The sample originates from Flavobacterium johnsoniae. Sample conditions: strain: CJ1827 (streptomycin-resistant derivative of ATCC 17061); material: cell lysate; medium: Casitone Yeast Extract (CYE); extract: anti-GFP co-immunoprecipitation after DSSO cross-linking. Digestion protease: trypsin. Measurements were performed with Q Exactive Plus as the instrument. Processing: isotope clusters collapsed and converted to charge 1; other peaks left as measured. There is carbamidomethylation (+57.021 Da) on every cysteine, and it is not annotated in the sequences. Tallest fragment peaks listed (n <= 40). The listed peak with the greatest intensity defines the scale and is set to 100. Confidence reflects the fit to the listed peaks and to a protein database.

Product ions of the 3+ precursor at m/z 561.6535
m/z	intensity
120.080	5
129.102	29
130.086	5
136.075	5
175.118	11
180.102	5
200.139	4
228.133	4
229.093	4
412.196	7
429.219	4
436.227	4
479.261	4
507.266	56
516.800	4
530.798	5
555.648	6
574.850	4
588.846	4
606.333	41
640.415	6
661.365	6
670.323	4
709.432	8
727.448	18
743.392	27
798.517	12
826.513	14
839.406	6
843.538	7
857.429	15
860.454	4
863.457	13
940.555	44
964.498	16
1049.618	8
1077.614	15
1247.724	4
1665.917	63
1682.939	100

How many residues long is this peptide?
The peptide has 15 residues.

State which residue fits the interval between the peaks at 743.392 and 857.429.
The interval measures 114.037 and matches asparagine (N), residue mass 114.043.

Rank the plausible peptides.
RIVVTASVNHVAFNR - almost certain

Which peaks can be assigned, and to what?
120.08 -> imm(F), 175.12 -> y1, 429.22 -> y7^2+, 436.23 -> y3, 507.27 -> y4, 530.80 -> b10-17^2+, 555.65 -> precursor-18^3+, 588.85 -> b11^2+, 606.33 -> y5, 640.42 -> b6, 709.43 -> b7-18, 727.45 -> b7, 743.39 -> y6, 798.52 -> a8, 826.51 -> b8, 857.43 -> y7, 940.56 -> b9, 1049.62 -> a10, 1077.61 -> b10, 1247.72 -> b12, 1682.94 -> precursor

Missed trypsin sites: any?
1, on the C-terminal side of R1.